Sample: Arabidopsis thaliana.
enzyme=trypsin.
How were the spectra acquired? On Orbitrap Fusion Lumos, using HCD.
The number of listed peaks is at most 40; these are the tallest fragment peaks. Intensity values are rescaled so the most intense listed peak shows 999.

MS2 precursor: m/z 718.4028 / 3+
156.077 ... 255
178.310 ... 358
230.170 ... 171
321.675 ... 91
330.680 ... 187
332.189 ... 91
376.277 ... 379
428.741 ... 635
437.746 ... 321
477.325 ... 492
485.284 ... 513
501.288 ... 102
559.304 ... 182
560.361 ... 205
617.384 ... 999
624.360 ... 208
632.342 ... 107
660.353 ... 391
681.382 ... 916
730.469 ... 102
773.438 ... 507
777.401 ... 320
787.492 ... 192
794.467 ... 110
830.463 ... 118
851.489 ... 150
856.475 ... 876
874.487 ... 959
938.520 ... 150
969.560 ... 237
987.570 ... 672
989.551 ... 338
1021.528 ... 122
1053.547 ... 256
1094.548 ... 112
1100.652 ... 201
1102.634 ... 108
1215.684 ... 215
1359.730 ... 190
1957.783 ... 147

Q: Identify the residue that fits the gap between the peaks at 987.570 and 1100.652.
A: The difference is 113.082, which corresponds to leucine or isoleucine (L/I), residue mass 113.084.

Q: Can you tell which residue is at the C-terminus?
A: Lysine, symbol K.

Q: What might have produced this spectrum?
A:
  [TMT6plex]-TNNTLTIIDSGIGM[Oxidation]TK[TMT6plex]	0.99

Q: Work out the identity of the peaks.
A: [(617.384, "y4-CH4SO+"), (874.487, "b6+"), (681.382, "y4+"), (856.475, "b6-H2O+"), (987.570, "b7+"), (773.438, "b5+"), (477.325, "y2+"), (660.353, "b4+"), (376.277, "y1+"), (989.551, "y8-CH4SO+"), (1053.547, "y8+"), (969.560, "b7-H2O+"), (1215.684, "b9+"), (624.360, "y3+"), (560.361, "y3-CH4SO+"), (1100.652, "b8+"), (787.492, "y6-CH4SO+"), (1359.730, "b11+"), (559.304, "b3+"), (230.170, "cleaved tag"), (938.520, "y7+"), (851.489, "y6+"), (794.467, "y5+"), (1102.634, "y9-CH4SO+"), (730.469, "y5-CH4SO+"), (332.189, "y4-H2O++")]

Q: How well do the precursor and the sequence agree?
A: Taking 718.4011 as the calculated m/z, the error equals +2.3 ppm.